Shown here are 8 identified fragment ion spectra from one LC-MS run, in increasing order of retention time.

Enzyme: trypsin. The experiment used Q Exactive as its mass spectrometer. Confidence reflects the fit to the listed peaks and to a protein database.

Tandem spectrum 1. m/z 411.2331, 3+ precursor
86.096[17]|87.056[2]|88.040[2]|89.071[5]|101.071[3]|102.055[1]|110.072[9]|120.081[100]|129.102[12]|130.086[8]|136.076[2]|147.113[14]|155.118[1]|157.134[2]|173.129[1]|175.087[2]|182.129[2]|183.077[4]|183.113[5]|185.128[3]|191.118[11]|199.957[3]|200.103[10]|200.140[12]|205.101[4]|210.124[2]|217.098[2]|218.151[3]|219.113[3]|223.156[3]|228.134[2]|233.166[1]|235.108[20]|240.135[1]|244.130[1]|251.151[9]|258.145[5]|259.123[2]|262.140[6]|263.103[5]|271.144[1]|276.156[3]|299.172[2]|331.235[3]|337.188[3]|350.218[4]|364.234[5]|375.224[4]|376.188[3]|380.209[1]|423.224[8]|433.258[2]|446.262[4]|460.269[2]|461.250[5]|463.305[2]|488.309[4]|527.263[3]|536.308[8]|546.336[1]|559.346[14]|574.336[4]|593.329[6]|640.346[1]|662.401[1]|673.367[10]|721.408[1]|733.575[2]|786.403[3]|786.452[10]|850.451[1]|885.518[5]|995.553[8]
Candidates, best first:
  FAQVLHLFEK	0.99
Identified fragments: 147.11 [y1], 276.16 [y2], 423.22 [y3], 536.31 [y4], 673.37 [y5], 337.19 [y5²⁺], 786.45 [y6], 885.52 [y7], 219.11 [b2], 129.10 [y1-H2O], 130.09 [y1-NH3], 258.15 [y2-H2O], 191.12 [a2], 200.10 [internal AQ], 200.14 [internal QV-CO], 223.16 [internal LH-CO], 228.13 [internal QV], 251.15 [internal LH], 299.17 [internal AQV], 350.22 [internal VLH], 364.23 [internal LHL], 463.31 [internal VLHL], 527.26 [internal HLFE], 86.10 [Imm-L/I], 101.07 [Imm-Q], 102.06 [Imm-E], 110.07 [Imm-H], 120.08 [Imm-F]

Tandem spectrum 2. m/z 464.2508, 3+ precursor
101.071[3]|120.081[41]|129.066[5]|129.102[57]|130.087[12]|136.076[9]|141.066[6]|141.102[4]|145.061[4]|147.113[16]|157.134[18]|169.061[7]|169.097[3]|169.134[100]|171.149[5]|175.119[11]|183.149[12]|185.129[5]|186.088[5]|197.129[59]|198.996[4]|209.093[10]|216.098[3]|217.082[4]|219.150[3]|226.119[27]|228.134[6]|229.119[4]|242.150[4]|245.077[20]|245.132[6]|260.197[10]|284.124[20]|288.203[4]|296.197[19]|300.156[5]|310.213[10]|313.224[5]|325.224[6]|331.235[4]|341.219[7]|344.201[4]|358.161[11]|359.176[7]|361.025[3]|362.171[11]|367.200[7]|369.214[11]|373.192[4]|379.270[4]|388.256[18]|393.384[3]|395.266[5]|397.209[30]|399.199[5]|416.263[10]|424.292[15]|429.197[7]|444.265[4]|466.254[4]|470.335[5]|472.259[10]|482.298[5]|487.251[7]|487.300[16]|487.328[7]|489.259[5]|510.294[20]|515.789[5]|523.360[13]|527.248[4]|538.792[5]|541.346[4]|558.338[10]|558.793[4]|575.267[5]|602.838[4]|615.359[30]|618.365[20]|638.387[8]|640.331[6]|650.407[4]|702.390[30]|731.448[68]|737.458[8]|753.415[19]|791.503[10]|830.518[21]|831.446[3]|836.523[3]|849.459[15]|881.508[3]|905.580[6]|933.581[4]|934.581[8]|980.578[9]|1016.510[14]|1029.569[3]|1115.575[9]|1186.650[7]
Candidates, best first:
  AIDELFSGAAQIR	0.99
Identified fragments: 175.12 [y1], 288.20 [y2], 416.26 [y3], 487.30 [y4], 558.34 [y5], 615.36 [y6], 702.39 [y7], 849.46 [y8], 185.13 [b2], 300.16 [b3], 429.20 [b4], 831.45 [y8-H2O], 157.13 [a2], 101.07 [Imm-Q], 120.08 [Imm-F]

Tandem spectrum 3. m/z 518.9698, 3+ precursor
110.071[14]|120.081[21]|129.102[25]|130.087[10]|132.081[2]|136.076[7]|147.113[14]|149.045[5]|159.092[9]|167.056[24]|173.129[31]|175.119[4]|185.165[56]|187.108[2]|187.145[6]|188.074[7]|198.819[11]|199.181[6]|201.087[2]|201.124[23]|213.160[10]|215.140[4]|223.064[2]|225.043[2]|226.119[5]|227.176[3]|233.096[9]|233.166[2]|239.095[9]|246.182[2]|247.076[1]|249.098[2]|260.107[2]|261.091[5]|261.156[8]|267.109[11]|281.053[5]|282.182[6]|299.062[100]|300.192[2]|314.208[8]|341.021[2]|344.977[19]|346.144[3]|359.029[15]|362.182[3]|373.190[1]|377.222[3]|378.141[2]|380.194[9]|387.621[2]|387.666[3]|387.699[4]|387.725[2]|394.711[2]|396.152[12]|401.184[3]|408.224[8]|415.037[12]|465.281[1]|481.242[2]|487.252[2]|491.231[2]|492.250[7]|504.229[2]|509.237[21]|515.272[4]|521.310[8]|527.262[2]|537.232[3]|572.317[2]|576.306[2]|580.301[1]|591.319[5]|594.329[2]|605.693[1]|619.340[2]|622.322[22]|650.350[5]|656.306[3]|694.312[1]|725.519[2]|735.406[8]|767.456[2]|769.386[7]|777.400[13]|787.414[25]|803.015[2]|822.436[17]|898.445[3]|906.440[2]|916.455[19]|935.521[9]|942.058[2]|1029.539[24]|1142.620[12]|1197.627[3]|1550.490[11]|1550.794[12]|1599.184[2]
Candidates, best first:
  LVSLILEHEIFNK	0.99
Identified fragments: 147.11 [y1], 261.16 [y2], 408.22 [y3], 521.31 [y4], 650.35 [y5], 787.41 [y6], 916.46 [y7], 1029.54 [y8], 515.27 [y8²⁺], 1142.62 [y9], 213.16 [b2], 300.19 [b3], 129.10 [y1-H2O], 130.09 [y1-NH3], 898.45 [y7-H2O], 282.18 [b3-H2O], 185.17 [a2], 314.21 [internal SLI], 362.18 [internal LEH-H2O], 378.14 [internal EHE-H2O], 380.19 [internal LEH], 396.15 [internal EHE], 509.24 [internal LEHE], 527.26 [internal HEIF], 110.07 [Imm-H], 120.08 [Imm-F]

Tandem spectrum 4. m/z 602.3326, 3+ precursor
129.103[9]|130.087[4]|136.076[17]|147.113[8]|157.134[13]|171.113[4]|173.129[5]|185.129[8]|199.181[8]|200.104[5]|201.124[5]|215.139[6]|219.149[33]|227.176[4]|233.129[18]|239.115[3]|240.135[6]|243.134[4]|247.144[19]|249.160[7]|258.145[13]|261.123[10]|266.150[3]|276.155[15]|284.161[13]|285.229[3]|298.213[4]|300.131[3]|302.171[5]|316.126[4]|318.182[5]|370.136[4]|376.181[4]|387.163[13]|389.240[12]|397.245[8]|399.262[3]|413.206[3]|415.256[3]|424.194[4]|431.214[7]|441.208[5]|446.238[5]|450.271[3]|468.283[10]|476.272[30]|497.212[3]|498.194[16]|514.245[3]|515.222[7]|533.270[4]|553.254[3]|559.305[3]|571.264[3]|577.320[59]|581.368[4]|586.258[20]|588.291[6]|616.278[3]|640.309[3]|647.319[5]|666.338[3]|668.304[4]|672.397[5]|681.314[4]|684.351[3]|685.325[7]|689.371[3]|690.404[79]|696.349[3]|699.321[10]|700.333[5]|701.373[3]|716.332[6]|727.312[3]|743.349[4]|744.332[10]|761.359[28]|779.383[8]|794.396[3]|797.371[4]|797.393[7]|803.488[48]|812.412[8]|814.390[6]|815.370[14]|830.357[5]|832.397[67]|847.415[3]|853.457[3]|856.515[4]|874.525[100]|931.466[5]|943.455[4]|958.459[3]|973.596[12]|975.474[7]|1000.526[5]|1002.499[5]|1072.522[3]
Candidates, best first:
  FVAQSGGNAVAIITSLEK	0.99
Identified fragments: 147.11 [y1], 276.16 [y2], 389.24 [y3], 476.27 [y4], 577.32 [y5], 690.40 [y6], 803.49 [y7], 874.53 [y8], 973.60 [y9], 247.14 [b2], 318.18 [b3], 446.24 [b4], 533.27 [b5], 647.32 [b7], 761.36 [b8], 832.40 [b9], 931.47 [b10], 1002.50 [b11], 129.10 [y1-H2O], 130.09 [y1-NH3], 258.15 [y2-H2O], 559.31 [y5-H2O], 672.40 [y6-H2O], 856.52 [y8-H2O], 743.35 [b8-H2O], 744.33 [b8-NH3], 814.39 [b9-H2O], 815.37 [b9-NH3], 219.15 [a2], 157.13 [internal AI-CO], 171.11 [internal VA], 173.13 [internal SL-CO], 185.13 [internal AI], 199.18 [internal II-CO], 200.10 [internal AQ], 201.12 [internal SL], 215.14 [internal IT], 227.18 [internal II], 243.13 [internal LE], 284.16 [internal ITS-H2O], 298.21 [internal AII], 300.13 [internal GGNA], 302.17 [internal ITS], 316.13 [internal SGGN], 399.26 [internal AIIT], 415.26 [internal IITS], 431.21 [internal TSLE]

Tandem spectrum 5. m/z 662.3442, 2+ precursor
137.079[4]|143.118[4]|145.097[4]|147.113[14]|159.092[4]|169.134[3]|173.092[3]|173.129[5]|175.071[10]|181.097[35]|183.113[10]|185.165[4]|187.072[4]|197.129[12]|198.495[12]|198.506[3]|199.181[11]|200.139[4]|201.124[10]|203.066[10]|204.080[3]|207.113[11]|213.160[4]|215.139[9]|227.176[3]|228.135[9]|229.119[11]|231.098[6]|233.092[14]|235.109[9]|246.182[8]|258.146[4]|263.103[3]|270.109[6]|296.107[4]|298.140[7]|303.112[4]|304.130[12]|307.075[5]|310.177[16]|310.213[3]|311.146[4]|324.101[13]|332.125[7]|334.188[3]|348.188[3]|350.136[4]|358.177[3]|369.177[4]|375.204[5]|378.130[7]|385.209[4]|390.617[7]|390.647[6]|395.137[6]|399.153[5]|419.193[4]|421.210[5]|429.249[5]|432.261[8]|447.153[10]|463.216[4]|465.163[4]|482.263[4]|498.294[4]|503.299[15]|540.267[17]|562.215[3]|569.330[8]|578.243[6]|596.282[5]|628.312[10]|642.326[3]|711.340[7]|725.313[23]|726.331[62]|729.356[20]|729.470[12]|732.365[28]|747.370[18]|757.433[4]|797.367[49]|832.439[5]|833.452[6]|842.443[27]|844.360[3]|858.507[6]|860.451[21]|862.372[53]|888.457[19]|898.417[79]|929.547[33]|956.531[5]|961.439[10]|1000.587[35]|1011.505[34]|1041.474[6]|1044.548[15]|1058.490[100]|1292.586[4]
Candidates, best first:
  YC[+57.0215]AAELIAWVK	0.90
Identified fragments: 147.11 [y1], 246.18 [y2], 432.26 [y3], 503.30 [y4], 729.47 [y6], 858.51 [y7], 929.55 [y8], 1000.59 [y9], 324.10 [b2], 395.14 [b3], 296.11 [a2], 159.09 [Imm-W]
Probable co-eluting peptide: DSIDDFSFPVHFDDNSK (3+, m/z 662.29): 203.07 [b2], 348.19 [y3], 463.22 [y4], 578.24 [y5], 725.31 [y6], 862.37 [y7], 961.44 [y8], 1058.49 [y9], 1292.59 [y11]

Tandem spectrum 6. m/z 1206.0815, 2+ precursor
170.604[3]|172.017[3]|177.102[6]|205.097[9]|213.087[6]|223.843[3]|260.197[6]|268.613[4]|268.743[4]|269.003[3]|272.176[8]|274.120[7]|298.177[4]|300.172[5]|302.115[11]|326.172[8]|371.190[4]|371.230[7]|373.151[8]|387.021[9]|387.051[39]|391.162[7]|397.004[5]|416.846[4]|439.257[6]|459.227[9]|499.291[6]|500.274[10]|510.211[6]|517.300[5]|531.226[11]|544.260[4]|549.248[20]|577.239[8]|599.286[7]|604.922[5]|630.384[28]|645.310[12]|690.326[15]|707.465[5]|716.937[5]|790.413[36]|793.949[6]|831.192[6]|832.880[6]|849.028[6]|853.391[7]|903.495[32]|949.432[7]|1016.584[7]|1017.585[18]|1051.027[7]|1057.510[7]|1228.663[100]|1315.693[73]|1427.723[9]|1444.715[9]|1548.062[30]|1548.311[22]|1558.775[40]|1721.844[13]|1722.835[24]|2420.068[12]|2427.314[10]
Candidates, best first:
  GFADWLYNESPDILC[+57.0215]LQEIK	0.99
Identified fragments: 260.20 [y2], 517.30 [y4], 630.38 [y5], 790.41 [y6], 903.50 [y7], 1016.58 [y8], 1228.66 [y10], 1315.69 [y11], 1558.78 [y13], 1721.84 [y14], 205.10 [b2], 391.16 [b4], 577.24 [b5], 690.33 [b6], 853.39 [b7], 371.23 [y3-H2O], 499.29 [y4-H2O], 500.27 [y4-NH3], 1427.72 [y12-NH3], 373.15 [b4-H2O], 949.43 [b8-H2O], 177.10 [a2], 549.25 [a5], 213.09 [internal PD], 272.18 [internal WL-CO], 274.12 [internal LC[+57.0215]], 300.17 [internal WL], 302.12 [internal DW], 326.17 [internal PDI], 439.26 [internal PDIL], 531.23 [internal C[+57.0215]LQE], 599.29 [internal PDILC[+57.0215]], 1722.84 [y14 isotope]

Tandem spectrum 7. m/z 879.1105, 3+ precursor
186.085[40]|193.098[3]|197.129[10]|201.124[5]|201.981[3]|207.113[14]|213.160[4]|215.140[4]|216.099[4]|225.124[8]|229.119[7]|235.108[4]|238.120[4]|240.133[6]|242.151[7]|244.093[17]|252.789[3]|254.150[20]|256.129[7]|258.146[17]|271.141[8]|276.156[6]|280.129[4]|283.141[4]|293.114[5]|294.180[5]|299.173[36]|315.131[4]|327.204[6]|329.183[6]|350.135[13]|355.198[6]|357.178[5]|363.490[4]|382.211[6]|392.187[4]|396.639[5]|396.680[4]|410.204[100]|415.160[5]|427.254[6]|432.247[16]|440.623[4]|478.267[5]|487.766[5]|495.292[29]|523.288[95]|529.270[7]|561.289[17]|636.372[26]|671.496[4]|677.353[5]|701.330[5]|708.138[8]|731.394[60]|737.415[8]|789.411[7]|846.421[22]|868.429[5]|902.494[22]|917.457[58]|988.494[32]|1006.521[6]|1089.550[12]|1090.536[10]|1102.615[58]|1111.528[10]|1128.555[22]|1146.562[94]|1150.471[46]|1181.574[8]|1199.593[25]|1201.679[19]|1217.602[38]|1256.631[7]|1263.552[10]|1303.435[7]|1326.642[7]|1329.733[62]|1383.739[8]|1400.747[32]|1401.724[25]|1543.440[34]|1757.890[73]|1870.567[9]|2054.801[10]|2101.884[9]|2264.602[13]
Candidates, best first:
  QIGQILTSEGYEVAGTAADGLEGVEK	0.90
Identified fragments: 276.16 [y2], 432.25 [y4], 561.29 [y5], 731.39 [y7], 846.42 [y8], 917.46 [y9], 988.49 [y10], 1089.55 [y11], 1146.56 [y12], 1217.60 [y13], 242.15 [b2], 299.17 [b3], 258.15 [y2-H2O], 1128.56 [y12-H2O], 1199.59 [y13-H2O], 225.12 [b2-NH3], 410.20 [b4-NH3], 523.29 [b5-NH3], 636.37 [b6-NH3], 737.42 [b7-NH3], 197.13 [internal LT-H2O], 201.12 [internal EV-CO], 215.14 [internal LT], 229.12 [internal EV], 244.09 [internal ADG], 293.11 [internal YE], 315.13 [internal AADG], 329.18 [internal VAGT], 350.14 [internal EGY], 357.18 [internal EVAG]

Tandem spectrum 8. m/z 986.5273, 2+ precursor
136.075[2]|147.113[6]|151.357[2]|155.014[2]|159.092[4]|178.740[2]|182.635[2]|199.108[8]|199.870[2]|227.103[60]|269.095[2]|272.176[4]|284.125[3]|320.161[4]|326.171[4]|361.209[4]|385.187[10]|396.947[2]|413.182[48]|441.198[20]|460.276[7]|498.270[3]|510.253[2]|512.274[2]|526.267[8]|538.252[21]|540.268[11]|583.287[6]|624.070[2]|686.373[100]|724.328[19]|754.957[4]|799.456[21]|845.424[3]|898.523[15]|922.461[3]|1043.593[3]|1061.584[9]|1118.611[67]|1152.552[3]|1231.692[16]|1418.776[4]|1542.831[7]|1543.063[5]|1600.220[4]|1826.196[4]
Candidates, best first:
  QTVPEWIGYVIPEVDVK	0.98
Identified fragments: 147.11 [y1], 361.21 [y3], 460.28 [y4], 686.37 [y6], 799.46 [y7], 898.52 [y8], 1061.58 [y9], 1118.61 [y10], 1231.69 [y11], 538.25 [b5-NH3], 724.33 [b6-NH3], 199.11 [internal PE-CO], 227.10 [internal PE], 320.16 [internal GYV], 326.17 [internal VPE], 413.18 [internal PEW], 441.20 [internal PEVD], 526.27 [internal PEWI], 540.27 [internal PEVDV], 583.29 [internal PEWIG], 136.08 [Imm-Y], 159.09 [Imm-W]